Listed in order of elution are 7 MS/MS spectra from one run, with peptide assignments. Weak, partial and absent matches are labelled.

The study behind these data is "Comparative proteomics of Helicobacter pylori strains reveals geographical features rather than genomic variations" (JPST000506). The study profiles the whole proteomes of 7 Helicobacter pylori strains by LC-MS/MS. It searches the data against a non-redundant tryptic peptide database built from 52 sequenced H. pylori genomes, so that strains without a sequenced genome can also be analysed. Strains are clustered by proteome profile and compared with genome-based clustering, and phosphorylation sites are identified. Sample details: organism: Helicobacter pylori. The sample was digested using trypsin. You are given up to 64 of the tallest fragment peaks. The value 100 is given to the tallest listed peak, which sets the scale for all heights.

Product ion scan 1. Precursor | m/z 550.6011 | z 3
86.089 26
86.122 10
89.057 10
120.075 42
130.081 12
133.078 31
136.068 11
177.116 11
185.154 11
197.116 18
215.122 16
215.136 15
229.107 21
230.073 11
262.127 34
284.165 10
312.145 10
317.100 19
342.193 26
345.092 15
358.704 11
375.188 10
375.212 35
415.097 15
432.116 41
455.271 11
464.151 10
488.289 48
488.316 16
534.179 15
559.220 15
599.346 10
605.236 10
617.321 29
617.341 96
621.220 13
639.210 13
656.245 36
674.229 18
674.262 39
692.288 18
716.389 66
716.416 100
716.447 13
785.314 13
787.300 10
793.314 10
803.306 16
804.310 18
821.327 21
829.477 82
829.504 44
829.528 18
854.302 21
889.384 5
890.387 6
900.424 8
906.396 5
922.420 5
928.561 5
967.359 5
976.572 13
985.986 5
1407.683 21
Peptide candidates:
#1 EISN[Deamidated]NDFLVEILDK | weak, 50%
#2 EISNN[Deamidated]DFLVEILDK | very weak, 30%
#3 something unlisted | very weak, 20%
These differ only in where the modification sits.
Observed mass: 1648.781 Da
Peak annotations, assuming the first:
86.089 26 ?
86.122 10 ?
89.057 10 ?
120.075 42 ?
130.081 12 ?
133.078 31 ?
136.068 11 ?
177.116 11 ?
185.154 11 ?
197.116 18 ?
215.122 16 ?
215.136 15 a2
229.107 21 ?
230.073 11 ?
262.127 34 ?
284.165 10 ?
312.145 10 ?
317.100 19 ?
342.193 26 ?
345.092 15 ?
358.704 11 ?
375.188 10 ?
375.212 35 ?
415.097 15 ?
432.116 41 ?
455.271 11 ?
464.151 10 ?
488.289 48 ?
488.316 16 y4
534.179 15 ?
559.220 15 ?
599.346 10 y5-H2O
605.236 10 ?
617.321 29 ?
617.341 96 y5
621.220 13 ?
639.210 13 ?
656.245 36 b6-H2O
674.229 18 ?
674.262 39 b6
692.288 18 ?
716.389 66 ?
716.416 100 y6
716.447 13 ?
785.314 13 ?
787.300 10 ?
793.314 10 ?
803.306 16 b7-H2O
804.310 18 b7-NH3
821.327 21 b7
829.477 82 ?
829.504 44 y7
829.528 18 ?
854.302 21 ?
889.384 5 ?
890.387 6 ?
900.424 8 ?
906.396 5 ?
922.420 5 ?
928.561 5 ?
967.359 5 ?
976.572 13 y8
985.986 5 ?
1407.683 21 y12

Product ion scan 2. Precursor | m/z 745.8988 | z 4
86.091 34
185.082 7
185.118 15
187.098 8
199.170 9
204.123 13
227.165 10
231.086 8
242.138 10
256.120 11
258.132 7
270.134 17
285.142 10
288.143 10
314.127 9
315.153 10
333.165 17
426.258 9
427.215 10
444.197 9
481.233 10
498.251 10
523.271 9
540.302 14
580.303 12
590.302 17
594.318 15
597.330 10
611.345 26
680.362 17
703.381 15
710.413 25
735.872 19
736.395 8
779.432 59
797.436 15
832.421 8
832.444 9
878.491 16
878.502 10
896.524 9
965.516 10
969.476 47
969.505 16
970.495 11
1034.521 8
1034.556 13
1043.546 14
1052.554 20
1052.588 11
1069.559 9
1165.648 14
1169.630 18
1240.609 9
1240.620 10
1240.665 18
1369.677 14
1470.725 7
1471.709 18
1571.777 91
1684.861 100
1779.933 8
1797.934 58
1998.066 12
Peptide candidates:
#1 IALQNAVSVSSLLLTTEATVHEIKEE[Carbamidomethyl]K | very weak, 25%
#2 IALQNAVSVSSLLLTTEATVHEIKE[Carbamidomethyl]EK | very weak, 25%
#3 IALQNAVSVSSLLLTTEATVHEIK[Carbamidomethyl]EEK | very weak, 15%
#4 IALQNAVSVSSLLLTTEATVHEIKEEK[Carbamidomethyl] | very weak, 5%
#5 something unlisted | very weak, 30%
These differ only in where the modification sits.
Observed mass: 2979.566 Da
Peak annotations, assuming the first:
86.091 34 ?
185.082 7 ?
185.118 15 ?
187.098 8 ?
199.170 9 ?
204.123 13 ?
227.165 10 ?
231.086 8 ?
242.138 10 ?
256.120 11 ?
258.132 7 ?
270.134 17 ?
285.142 10 ?
288.143 10 ?
314.127 9 ?
315.153 10 ?
333.165 17 ?
426.258 9 ?
427.215 10 ?
444.197 9 y3-H2O
481.233 10 ?
498.251 10 ?
523.271 9 ?
540.302 14 b5
580.303 12 ?
590.302 17 y4
594.318 15 b6-NH3
597.330 10 ?
611.345 26 b6
680.362 17 ?
703.381 15 y5
710.413 25 b7
735.872 19 y12++
736.395 8 ?
779.432 59 b8-H2O
797.436 15 b8
832.421 8 ?
832.444 9 y6
878.491 16 ?
878.502 10 b9-H2O
896.524 9 b9
965.516 10 b10-H2O
969.476 47 ?
969.505 16 y7
970.495 11 ?
1034.521 8 ?
1034.556 13 y18-NH3++
1043.546 14 ?
1052.554 20 ?
1052.588 11 b11-H2O
1069.559 9 ?
1165.648 14 b12-H2O
1169.630 18 y9
1240.609 9 ?
1240.620 10 ?
1240.665 18 y10
1369.677 14 y11
1470.725 7 y12
1471.709 18 ?
1571.777 91 y13
1684.861 100 y14
1779.933 8 y15-H2O
1797.934 58 y15
1998.066 12 y17

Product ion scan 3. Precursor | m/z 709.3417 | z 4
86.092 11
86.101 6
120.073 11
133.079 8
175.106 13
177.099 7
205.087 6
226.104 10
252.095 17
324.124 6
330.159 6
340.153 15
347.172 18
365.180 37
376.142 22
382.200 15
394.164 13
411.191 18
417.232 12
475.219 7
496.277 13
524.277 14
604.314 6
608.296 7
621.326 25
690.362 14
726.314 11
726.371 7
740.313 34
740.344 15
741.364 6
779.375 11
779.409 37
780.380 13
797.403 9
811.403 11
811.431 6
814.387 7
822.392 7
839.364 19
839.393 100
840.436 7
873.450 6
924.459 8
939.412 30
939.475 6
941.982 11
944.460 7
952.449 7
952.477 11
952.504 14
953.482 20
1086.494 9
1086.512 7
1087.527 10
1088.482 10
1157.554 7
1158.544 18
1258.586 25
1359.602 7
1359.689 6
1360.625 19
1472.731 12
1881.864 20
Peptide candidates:
#1 HNIPYDVLPGANALTTAFCASGFLEGR | strong, 90%
Taxon: Helicobacter pylori; Observed mass: 2833.338 Da
Peak annotations:
86.092 11 ?
86.101 6 ?
120.073 11 ?
133.079 8 ?
175.106 13 ?
177.099 7 ?
205.087 6 ?
226.104 10 ?
252.095 17 ?
324.124 6 ?
330.159 6 ?
340.153 15 ?
347.172 18 ?
365.180 37 ?
376.142 22 ?
382.200 15 ?
394.164 13 ?
411.191 18 ?
417.232 12 ?
475.219 7 internal-PYDV
496.277 13 ?
524.277 14 ?
604.314 6 y5-NH3
608.296 7 ?
621.326 25 y5
690.362 14 ?
726.314 11 ?
726.371 7 ?
740.313 34 ?
740.344 15 b6
741.364 6 ?
779.375 11 ?
779.409 37 ?
780.380 13 ?
797.403 9 ?
811.403 11 ?
811.431 6 ?
814.387 7 ?
822.392 7 b7-NH3
839.364 19 ?
839.393 100 b7
840.436 7 ?
873.450 6 ?
924.459 8 ?
939.412 30 ?
939.475 6 b18-H2O++
941.982 11 ?
944.460 7 ?
952.449 7 ?
952.477 11 b8
952.504 14 ?
953.482 20 ?
1086.494 9 ?
1086.512 7 y10
1087.527 10 ?
1088.482 10 ?
1157.554 7 y11
1158.544 18 ?
1258.586 25 y12
1359.602 7 ?
1359.689 6 ?
1360.625 19 ?
1472.731 12 y14
1881.864 20 ?

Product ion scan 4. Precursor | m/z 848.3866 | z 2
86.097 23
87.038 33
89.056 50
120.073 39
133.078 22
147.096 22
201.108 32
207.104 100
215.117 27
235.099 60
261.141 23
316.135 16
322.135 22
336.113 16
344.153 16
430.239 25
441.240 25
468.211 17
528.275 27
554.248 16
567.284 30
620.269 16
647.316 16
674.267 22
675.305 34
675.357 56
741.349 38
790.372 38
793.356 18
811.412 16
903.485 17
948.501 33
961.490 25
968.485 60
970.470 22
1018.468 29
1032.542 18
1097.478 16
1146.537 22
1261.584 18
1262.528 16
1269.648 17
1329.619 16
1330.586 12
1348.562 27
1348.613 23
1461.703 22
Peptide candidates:
#1 SFLSN[Deamidated]QDLDFSFFK | strong, 95%
Observed mass: 1694.759 Da
Peak annotations:
86.097 23 immonium L/I
87.038 33 ?
89.056 50 ?
120.073 39 ?
133.078 22 ?
147.096 22 ?
201.108 32 ?
207.104 100 ?
215.117 27 ?
235.099 60 ?
261.141 23 ?
316.135 16 ?
322.135 22 ?
336.113 16 ?
344.153 16 ?
430.239 25 ?
441.240 25 ?
468.211 17 ?
528.275 27 y4
554.248 16 ?
567.284 30 ?
620.269 16 ?
647.316 16 ?
674.267 22 ?
675.305 34 ?
675.357 56 y5
741.349 38 ?
790.372 38 y6
793.356 18 ?
811.412 16 ?
903.485 17 ?
948.501 33 ?
961.490 25 ?
968.485 60 ?
970.470 22 ?
1018.468 29 y8
1032.542 18 ?
1097.478 16 ?
1146.537 22 y9
1261.584 18 y10
1262.528 16 ?
1269.648 17 ?
1329.619 16 ?
1330.586 12 y11-H2O
1348.562 27 ?
1348.613 23 y11
1461.703 22 y12

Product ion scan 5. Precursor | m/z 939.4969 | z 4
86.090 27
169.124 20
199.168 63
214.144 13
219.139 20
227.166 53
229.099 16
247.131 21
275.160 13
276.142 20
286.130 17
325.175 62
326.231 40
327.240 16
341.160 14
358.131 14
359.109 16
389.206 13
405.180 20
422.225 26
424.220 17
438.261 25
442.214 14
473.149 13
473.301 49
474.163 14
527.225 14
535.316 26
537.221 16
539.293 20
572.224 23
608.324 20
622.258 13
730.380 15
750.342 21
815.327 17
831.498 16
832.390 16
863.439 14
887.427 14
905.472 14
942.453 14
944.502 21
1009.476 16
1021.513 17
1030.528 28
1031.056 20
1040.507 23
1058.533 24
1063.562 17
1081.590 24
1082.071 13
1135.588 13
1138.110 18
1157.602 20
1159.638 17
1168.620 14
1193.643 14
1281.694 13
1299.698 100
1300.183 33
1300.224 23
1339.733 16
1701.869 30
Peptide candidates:
#1 LIVFLNEN[Deamidated]NVPVQLTSISAPEHKFEGLTQIFQK | very weak, 25%
#2 LIVFLN[Deamidated]ENNVPVQLTSISAPEHKFEGLTQIFQK | very weak, 20%
#3 LIVFLNENN[Deamidated]VPVQLTSISAPEHKFEGLTQIFQK | very weak, 10%
#4 something unlisted | weak, 45%
These differ only in where the modification sits.
Observed mass: 3753.958 Da
Peak annotations, assuming the first:
86.090 27 ?
169.124 20 ?
199.168 63 ?
214.144 13 ?
219.139 20 ?
227.166 53 ?
229.099 16 ?
247.131 21 ?
275.160 13 ?
276.142 20 ?
286.130 17 ?
325.175 62 ?
326.231 40 ?
327.240 16 ?
341.160 14 ?
358.131 14 ?
359.109 16 ?
389.206 13 ?
405.180 20 ?
422.225 26 ?
424.220 17 ?
438.261 25 ?
442.214 14 ?
473.149 13 ?
473.301 49 b4
474.163 14 ?
527.225 14 ?
535.316 26 y4
537.221 16 ?
539.293 20 ?
572.224 23 ?
608.324 20 ?
622.258 13 ?
730.380 15 ?
750.342 21 ?
815.327 17 ?
831.498 16 ?
832.390 16 ?
863.439 14 ?
887.427 14 ?
905.472 14 ?
942.453 14 ?
944.502 21 b8
1009.476 16 ?
1021.513 17 ?
1030.528 28 y18++
1031.056 20 ?
1040.507 23 ?
1058.533 24 b9
1063.562 17 y9
1081.590 24 ?
1082.071 13 ?
1135.588 13 ?
1138.110 18 ?
1157.602 20 b10
1159.638 17 ?
1168.620 14 ?
1193.643 14 ?
1281.694 13 ?
1299.698 100 ?
1300.183 33 ?
1300.224 23 ?
1339.733 16 ?
1701.869 30 y14

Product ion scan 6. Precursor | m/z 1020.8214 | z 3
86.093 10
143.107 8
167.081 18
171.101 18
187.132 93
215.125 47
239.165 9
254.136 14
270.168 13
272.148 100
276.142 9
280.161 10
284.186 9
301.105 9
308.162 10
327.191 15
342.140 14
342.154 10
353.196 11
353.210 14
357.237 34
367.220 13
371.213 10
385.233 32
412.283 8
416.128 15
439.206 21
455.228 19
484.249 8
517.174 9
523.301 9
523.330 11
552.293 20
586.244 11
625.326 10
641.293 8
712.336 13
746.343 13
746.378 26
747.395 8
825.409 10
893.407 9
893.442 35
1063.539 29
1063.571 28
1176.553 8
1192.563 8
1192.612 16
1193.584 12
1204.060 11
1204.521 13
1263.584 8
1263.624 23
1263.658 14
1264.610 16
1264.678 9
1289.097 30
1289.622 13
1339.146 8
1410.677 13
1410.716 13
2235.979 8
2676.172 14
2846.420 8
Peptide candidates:
#1 TIGLVGLGDQDTYSETFAEGIFH[Carbamidomethyl]IYEK | very weak, 30%
#2 TIGLVGLGDQDTYSETFAEGIFHIYE[Carbamidomethyl]K | very weak, 5%
#3 something unlisted | moderate, 65%
These differ only in where the modification sits.
Observed mass: 3059.442 Da
Peak annotations, assuming the first:
86.093 10 immonium L/I
143.107 8 ?
167.081 18 ?
171.101 18 ?
187.132 93 ?
215.125 47 ?
239.165 9 ?
254.136 14 ?
270.168 13 ?
272.148 100 ?
276.142 9 ?
280.161 10 ?
284.186 9 ?
301.105 9 ?
308.162 10 ?
327.191 15 ?
342.140 14 ?
342.154 10 ?
353.196 11 ?
353.210 14 ?
357.237 34 ?
367.220 13 ?
371.213 10 ?
385.233 32 ?
412.283 8 ?
416.128 15 ?
439.206 21 ?
455.228 19 ?
484.249 8 ?
517.174 9 ?
523.301 9 ?
523.330 11 b6-H2O
552.293 20 y4
586.244 11 ?
625.326 10 ?
641.293 8 ?
712.336 13 ?
746.343 13 ?
746.378 26 y5
747.395 8 ?
825.409 10 ?
893.407 9 ?
893.442 35 y6
1063.539 29 ?
1063.571 28 y8
1176.553 8 ?
1192.563 8 ?
1192.612 16 y9
1193.584 12 ?
1204.060 11 y20++
1204.521 13 ?
1263.584 8 ?
1263.624 23 y10
1263.658 14 ?
1264.610 16 ?
1264.678 9 ?
1289.097 30 y22++
1289.622 13 ?
1339.146 8 ?
1410.677 13 ?
1410.716 13 y11
2235.979 8 ?
2676.172 14 ?
2846.420 8 ?

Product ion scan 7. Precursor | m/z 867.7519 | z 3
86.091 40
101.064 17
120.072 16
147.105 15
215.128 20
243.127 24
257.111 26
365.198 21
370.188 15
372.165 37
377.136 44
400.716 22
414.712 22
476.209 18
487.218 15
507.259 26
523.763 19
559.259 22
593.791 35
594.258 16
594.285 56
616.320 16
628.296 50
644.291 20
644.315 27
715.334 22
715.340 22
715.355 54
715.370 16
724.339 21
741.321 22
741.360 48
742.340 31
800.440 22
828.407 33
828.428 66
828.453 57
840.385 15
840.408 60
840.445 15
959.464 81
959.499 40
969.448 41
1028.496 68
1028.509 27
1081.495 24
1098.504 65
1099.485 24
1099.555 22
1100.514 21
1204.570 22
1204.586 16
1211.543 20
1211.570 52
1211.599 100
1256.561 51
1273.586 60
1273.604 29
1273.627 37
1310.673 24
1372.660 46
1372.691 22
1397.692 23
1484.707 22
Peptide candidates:
#1 AQLH[Carbamidomethyl]HAIMSASSVIEEVFNDFAK | very weak, 30%
#2 [Carbamidomethyl]-AQLHHAIMSASSVIEEVFNDFAK | very weak, 30%
#3 AQLHH[Carbamidomethyl]AIMSASSVIEEVFNDFAK | very weak, 10%
#4 something unlisted | very weak, 30%
These differ only in where the modification sits.
Observed mass: 2600.234 Da
Peak annotations, assuming the first:
86.091 40 ?
101.064 17 y2-NH3++
120.072 16 ?
147.105 15 ?
215.128 20 ?
243.127 24 ?
257.111 26 ?
365.198 21 ?
370.188 15 ?
372.165 37 ?
377.136 44 ?
400.716 22 ?
414.712 22 ?
476.209 18 ?
487.218 15 ?
507.259 26 b4
523.763 19 b9++
559.259 22 ?
593.791 35 b11-H2O++
594.258 16 ?
594.285 56 y5
616.320 16 ?
628.296 50 ?
644.291 20 ?
644.315 27 b5
715.334 22 ?
715.340 22 ?
715.355 54 ?
715.370 16 b6
724.339 21 y6-NH3
741.321 22 ?
741.360 48 y6
742.340 31 ?
800.440 22 ?
828.407 33 ?
828.428 66 ?
828.453 57 b7
840.385 15 ?
840.408 60 ?
840.445 15 ?
959.464 81 ?
959.499 40 b8
969.448 41 ?
1028.496 68 ?
1028.509 27 b9-H2O
1081.495 24 y9-NH3
1098.504 65 y9
1099.485 24 ?
1099.555 22 b10-H2O
1100.514 21 b10-NH3
1204.570 22 ?
1204.586 16 b11
1211.543 20 ?
1211.570 52 ?
1211.599 100 y10
1256.561 51 ?
1273.586 60 ?
1273.604 29 b12-H2O
1273.627 37 ?
1310.673 24 y11
1372.660 46 ?
1372.691 22 b13-H2O
1397.692 23 y12
1484.707 22 y13